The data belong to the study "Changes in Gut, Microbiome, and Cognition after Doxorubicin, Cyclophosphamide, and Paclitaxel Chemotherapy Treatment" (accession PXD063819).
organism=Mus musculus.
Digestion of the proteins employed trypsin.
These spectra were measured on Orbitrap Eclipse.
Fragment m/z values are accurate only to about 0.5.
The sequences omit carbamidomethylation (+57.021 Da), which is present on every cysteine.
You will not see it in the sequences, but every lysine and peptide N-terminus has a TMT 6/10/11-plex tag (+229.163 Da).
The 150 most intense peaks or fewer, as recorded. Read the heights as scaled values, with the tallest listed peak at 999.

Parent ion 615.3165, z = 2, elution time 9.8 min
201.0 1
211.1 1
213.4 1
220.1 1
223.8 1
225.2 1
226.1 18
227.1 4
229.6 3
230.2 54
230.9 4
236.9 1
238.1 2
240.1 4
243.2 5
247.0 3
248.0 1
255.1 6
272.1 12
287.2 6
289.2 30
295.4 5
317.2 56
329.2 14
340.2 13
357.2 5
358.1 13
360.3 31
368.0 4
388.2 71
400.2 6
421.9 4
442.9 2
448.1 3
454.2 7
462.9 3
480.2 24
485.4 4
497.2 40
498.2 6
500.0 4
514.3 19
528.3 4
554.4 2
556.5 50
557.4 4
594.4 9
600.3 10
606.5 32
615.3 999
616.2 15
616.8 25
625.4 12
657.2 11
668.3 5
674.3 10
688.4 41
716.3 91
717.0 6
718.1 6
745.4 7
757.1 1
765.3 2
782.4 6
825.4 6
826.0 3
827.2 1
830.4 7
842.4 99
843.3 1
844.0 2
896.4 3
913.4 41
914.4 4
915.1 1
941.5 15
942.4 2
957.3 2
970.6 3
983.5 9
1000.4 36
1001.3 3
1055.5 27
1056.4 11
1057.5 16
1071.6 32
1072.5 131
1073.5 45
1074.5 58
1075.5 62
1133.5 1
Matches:
1) SAPACPQNR | confident, 99%
PTMs: only the fixed ones | Theoretical neutral mass: 1228.6185 Da | Matched intensity: 27% | Bonds covered: 7 of 8 | Precursor neutral mass: 1228.618 Da | Order taken from the database: P6-Q7
Fragment ions:
514.3 → y4+
674.3 → y5+
745.4 → y6+
842.4 → y7+
421.9 → y7++
913.4 → y8+
317.2 → b1+
388.2 → b2+
556.5 → b4+
716.3 → b5+
941.5 → b7+
1055.5 → b8+
272.1 → y2-NH3+
400.2 → y3-NH3+
497.2 → y4-NH3+
657.2 → y5-NH3+
825.4 → y7-NH3+
896.4 → y8-NH3+
360.3 → a2+
528.3 → a4+
606.5 → p-H2O++
498.2 → y4-NH3+ 13C
557.4 → b4+ 13C
843.3 → y7+ 13C
914.4 → y8+ 13C
942.4 → b7+ 13C
1056.4 → b8+ 13C